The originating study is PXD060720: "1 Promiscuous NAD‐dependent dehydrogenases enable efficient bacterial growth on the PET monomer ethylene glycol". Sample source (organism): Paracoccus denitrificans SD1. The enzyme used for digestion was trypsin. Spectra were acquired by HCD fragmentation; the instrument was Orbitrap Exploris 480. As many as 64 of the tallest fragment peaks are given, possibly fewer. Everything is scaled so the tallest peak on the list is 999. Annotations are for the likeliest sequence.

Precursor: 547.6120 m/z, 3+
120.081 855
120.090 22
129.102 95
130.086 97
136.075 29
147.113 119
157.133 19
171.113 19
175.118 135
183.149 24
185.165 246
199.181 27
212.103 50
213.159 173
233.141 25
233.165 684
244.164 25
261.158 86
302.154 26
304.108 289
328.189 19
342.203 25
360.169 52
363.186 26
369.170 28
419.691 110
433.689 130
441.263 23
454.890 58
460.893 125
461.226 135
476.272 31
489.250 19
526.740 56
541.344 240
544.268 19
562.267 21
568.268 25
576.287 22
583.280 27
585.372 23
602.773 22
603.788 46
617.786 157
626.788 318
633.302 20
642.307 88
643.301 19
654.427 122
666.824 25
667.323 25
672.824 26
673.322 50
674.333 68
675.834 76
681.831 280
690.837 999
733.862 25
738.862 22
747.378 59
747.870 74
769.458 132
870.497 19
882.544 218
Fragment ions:
120.081 immonium F
129.102 y1-18
130.086 y1-17
147.113 y1
212.103 int PN
233.165 a2
261.158 b2
363.186 y3
460.893 y12^3+
461.226 y12^3+ 13C
476.272 y4
576.287 y10-18^2+
633.302 y11-18^2+
642.307 y11^2+
681.831 y12-18^2+
690.837 y12^2+
738.862 y13-17^2+
747.378 y13^2+
Possible identities:
* FLPNLNEVSLLSEK, carrying a calcium ion in place of two protons (+37.947 Da) at an undetermined site (confidence 0.40)
* another sequence or form (confidence 0.60)